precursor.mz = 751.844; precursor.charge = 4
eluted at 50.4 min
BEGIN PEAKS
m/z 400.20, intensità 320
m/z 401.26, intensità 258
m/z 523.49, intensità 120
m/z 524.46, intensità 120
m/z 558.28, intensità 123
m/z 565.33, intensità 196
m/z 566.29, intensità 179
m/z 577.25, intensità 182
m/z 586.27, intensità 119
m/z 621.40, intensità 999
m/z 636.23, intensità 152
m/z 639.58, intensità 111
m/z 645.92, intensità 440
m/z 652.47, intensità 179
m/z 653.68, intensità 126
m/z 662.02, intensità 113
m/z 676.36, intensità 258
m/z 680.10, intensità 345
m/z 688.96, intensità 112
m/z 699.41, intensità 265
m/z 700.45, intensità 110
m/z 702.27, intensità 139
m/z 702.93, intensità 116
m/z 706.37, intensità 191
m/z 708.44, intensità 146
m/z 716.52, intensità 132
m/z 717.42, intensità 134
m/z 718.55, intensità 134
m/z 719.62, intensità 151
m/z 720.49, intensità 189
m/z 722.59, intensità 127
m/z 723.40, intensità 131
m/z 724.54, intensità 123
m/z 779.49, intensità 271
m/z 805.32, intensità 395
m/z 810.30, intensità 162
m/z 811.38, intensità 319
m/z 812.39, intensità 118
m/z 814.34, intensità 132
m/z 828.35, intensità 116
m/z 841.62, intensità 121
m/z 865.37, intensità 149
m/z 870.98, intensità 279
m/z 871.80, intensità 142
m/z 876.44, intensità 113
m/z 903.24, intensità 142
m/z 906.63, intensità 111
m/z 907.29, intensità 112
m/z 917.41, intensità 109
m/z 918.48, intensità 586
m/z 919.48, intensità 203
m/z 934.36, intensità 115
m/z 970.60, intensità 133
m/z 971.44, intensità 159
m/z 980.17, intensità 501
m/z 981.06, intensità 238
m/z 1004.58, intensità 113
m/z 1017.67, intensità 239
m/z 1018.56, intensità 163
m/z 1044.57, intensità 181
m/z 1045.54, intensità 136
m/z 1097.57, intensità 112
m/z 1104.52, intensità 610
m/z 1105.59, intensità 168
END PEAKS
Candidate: (-17.03)-QAVLKEQHEFEERPDDVC(+57.02)MDNLYR
Assignment confidence: 99%
Runners-up: none
Molecular formula: C128H194N36O44S2; Backbone bonds with an ion: 10 of 23; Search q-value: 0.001; Protein match: Mitochondrial processing peptidase (TCDM_08441, V5BGV2); Location: 34-57; Precursor neutral mass: 3003.347 Da; Order not fixed by the main ion series: Q1-E6, Q7-H8, E12-D16, N21-R24
Fragment annotation: 565.33 = y4; 645.92 = b16+++; 652.47 = b6; 662.02 = b11++; 680.10 = y5; 811.38 = y6; 812.39 = y6 isotope; 906.63 = y14++; 917.41 = b8; 971.44 = y7; 980.17 = y15++; 1017.67 = b17++; 1044.57 = y16++; 1097.57 = b18++

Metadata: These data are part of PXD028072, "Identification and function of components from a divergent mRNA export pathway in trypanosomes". Taxon: Trypanosoma cruzi Dm28c. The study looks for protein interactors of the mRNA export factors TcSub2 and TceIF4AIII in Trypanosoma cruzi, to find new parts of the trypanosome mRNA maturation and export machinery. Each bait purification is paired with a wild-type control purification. Peptides were generated by digestion with trypsin. The measurements were made on LTQ Orbitrap XL ETD. The fragment scans are low resolution (about ±0.5 m/z).